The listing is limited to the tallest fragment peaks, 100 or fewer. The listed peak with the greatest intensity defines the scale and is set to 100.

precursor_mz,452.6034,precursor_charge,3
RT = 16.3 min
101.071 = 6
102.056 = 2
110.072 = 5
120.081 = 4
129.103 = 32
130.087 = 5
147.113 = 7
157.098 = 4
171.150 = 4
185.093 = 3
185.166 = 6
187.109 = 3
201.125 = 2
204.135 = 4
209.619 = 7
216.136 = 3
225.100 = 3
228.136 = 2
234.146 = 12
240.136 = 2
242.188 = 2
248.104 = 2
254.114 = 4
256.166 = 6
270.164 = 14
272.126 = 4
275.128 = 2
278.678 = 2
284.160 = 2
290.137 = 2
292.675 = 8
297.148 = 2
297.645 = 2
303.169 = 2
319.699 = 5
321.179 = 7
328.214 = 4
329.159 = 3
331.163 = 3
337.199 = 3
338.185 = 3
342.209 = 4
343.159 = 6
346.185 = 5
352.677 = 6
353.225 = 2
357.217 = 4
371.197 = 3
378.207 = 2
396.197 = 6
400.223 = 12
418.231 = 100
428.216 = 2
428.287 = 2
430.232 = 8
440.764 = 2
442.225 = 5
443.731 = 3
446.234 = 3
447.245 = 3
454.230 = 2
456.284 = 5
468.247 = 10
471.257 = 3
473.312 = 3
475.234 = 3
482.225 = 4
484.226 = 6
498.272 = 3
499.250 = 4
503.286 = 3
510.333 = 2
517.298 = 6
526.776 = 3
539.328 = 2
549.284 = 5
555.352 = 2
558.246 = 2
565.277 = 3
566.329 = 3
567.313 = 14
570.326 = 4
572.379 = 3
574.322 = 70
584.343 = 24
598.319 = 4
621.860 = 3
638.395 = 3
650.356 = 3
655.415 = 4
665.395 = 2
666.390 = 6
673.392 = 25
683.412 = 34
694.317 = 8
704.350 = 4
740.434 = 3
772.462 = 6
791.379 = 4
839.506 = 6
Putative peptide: IKDVQVVGVPSSK
Posterior probability: 99%
Other candidates: -
PTMs: none
Theoretical neutral mass: 1354.7820 Da
Precursor mass error: +4.7 ppm
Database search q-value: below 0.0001
Protein: Fatty-acyl-CoA synthase (SAMN02745219_01463, A0A1M6FGX7)
Protein positions: 465-477
Order not shown by the fragments: none
Fragment ions: 101.071 [imm. Q], 129.103 [y(1)-H2O], 130.087 [y(1)-NH3], 147.113 [y(1)], 157.098 [VG internal], 185.093 [PS internal], 209.619 [y(4)++], 216.136 [y(2)-H2O], 228.136 [VQ internal], 234.146 [y(2)], 242.188 [b(2)], 254.114 [PSS-H2O internal], 256.166 [VVG internal], 272.126 [PSS internal], 284.160 [b(5)-NH3++], 292.675 [b(5)++], 303.169 [y(3)-H2O], 321.179 [y(3)], 337.199 [y(7)++], 342.209 [b(6)++], 357.217 [b(3)], 371.197 [VPSS internal], 400.223 [y(4)-H2O], 418.231 [y(4)], 428.287 [a(4)], 456.284 [b(4)], 471.257 [KDVQ internal], 517.298 [y(5)], 566.329 [b(5)-H2O], 567.313 [b(5)-NH3], 574.322 [y(6)], 584.343 [b(5)], 621.860 [y(12)++], 655.415 [a(6)], 665.395 [b(6)-H2O], 666.390 [b(6)-NH3], 673.392 [y(7)], 683.412 [b(6)], 772.462 [y(8)], 839.506 [b(8)]

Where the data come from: Sample origin: Desulfofundulus sp. TPOSR. Sample conditions: strain: TPOSR (DSM 110707); genome: GCF_011393055.1; material: cells; treatment: lactate (20 mM) as electron donor; time: mid-exponential phase. The proteins were cleaved with trypsin. Mass spectrometer Orbitrap Exploris 480, fragmentation HCD.